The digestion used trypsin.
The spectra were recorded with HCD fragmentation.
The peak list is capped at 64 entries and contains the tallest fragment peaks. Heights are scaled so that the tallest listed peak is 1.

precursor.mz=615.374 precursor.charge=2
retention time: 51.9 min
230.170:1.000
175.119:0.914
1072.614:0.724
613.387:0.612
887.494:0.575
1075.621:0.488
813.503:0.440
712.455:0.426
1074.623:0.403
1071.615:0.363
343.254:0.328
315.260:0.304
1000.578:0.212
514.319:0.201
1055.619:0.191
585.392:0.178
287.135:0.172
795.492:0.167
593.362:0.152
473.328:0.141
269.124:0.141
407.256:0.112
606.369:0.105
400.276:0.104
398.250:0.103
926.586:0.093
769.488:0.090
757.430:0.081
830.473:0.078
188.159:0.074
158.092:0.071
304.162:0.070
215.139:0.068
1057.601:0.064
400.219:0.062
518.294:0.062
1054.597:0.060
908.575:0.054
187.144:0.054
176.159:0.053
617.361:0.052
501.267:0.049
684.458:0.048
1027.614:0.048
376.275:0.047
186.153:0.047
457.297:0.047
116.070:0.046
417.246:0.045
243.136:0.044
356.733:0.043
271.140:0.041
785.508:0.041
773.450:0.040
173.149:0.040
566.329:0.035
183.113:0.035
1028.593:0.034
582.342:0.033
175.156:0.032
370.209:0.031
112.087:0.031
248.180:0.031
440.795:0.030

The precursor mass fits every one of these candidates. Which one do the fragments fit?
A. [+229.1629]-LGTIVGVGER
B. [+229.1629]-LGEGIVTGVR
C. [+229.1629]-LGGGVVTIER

Answer: C ([+229.1629]-LGGGVVTIER). b and y ions matched to peaks: 8 for A, 6 for B and 16 for C.

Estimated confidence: very high
Labelled peaks:
immonium R-NH3	112.087
y(1)-NH3	158.092
y(1)	175.119
TI-CO internal	187.144
TI internal	215.139
cleaved tag	230.170
IE internal	243.136
GGGV internal	271.140
y(2)-NH3	287.135
y(2)	304.162
a(1)	315.260
b(1)	343.254
y(3)-NH3	400.219
b(2)	400.276
y(3)	417.246
b(3)	457.297
y(4)-NH3	501.267
b(4)	514.319
y(4)	518.294
a(5)	585.392
p-H2O²⁺	606.369
b(5)	613.387
y(5)	617.361
a(6)	684.458
b(6)	712.455
y(7)	773.450
a(7)	785.508
b(7)-H2O	795.492
b(7)	813.503
y(8)	830.473
y(9)	887.494
b(8)-H2O	908.575
b(8)	926.586